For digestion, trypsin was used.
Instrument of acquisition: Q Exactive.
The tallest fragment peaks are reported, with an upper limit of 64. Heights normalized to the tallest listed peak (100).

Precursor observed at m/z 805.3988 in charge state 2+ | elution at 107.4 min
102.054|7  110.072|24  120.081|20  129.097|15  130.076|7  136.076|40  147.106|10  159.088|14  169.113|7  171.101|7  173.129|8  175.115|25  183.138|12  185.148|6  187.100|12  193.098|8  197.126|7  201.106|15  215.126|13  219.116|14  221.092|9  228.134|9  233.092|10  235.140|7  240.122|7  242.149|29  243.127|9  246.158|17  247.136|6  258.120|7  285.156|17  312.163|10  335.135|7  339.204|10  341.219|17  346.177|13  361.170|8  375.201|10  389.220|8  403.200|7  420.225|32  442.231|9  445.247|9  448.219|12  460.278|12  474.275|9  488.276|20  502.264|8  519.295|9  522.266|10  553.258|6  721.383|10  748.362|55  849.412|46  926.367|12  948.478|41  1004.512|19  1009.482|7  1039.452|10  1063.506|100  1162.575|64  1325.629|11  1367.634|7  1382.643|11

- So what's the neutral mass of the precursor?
  Neutral mass: 1608.783 Da; formula: (m/z − 1.00728) × 2.

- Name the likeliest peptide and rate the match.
  GGLGYVDVTPEFEAR (prob. 0.99)

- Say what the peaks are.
  246.16 y2; 375.20 y3; 522.27 y4; 748.36 y6; 849.41 y7; 948.48 y8; 1063.51 y9; 1162.58 y10; 1325.63 y11; 228.13 b3; 285.16 b4; 448.22 b5; 420.23 a5; 193.10 internal GY-CO; 221.09 internal GY; 102.05 Imm-E; 120.08 Imm-F; 136.08 Imm-Y

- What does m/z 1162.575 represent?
  The peak at m/z 1162.575 is y10: the last 10 residues (VDVTPEFEAR), charge 1+.